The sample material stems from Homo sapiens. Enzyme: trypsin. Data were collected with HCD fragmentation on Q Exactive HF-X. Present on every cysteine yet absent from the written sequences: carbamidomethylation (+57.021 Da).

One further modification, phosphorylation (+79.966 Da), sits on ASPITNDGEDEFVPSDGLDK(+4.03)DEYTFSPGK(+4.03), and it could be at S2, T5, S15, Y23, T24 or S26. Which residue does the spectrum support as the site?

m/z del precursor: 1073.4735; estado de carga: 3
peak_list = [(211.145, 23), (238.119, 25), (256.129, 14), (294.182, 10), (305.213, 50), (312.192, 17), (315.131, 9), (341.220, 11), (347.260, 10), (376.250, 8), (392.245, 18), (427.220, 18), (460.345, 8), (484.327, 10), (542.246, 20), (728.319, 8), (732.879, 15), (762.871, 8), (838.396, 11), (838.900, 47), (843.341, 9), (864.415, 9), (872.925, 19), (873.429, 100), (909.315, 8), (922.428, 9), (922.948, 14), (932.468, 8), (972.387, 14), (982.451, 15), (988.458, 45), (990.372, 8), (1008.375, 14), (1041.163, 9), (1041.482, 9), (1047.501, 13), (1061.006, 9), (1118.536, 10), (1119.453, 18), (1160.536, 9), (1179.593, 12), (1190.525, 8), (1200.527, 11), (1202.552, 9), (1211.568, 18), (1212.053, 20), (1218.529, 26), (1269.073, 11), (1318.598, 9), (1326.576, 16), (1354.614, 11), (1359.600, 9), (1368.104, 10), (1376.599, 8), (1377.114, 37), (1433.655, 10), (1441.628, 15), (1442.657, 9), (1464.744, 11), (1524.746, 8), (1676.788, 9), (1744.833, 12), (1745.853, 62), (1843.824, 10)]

The assignment to S15 agrees with y_13²⁺ at 732.879, y_9 at 1047.501 and y_13 at 1464.744, while the assignment to Y23 does not. y_13²⁺ at 732.879, y_9 at 1047.501 and y_13 at 1464.744 can be explained by S15 but not by T24. y_16²⁺ at 922.428 and y_16 at 1843.824: consistent with S15, not with T5. The peptide is ASPITNDGEDEFVPS(+79.97)DGLDK(+4.03)DEYTFSPGK(+4.03); the site is S15.

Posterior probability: 90%
Peak identities: y_3 305.213, y_4 392.245, y_8 932.468, y_9 1047.501, y_13 1464.744, y_13²⁺ 732.879, y_16 1843.824, y_16²⁺ 922.428, b_3 256.129, y_16-H3PO4 1745.853, y_16-H3PO4²⁺ 873.429, y_19-H3PO4²⁺ 1061.006, y_20-H3PO4²⁺ 1118.536, y_22-H3PO4²⁺ 1211.568, y_23-H3PO4²⁺ 1269.073, b_3-H2O 238.119, int PIT-H2O 294.182, int PIT 312.192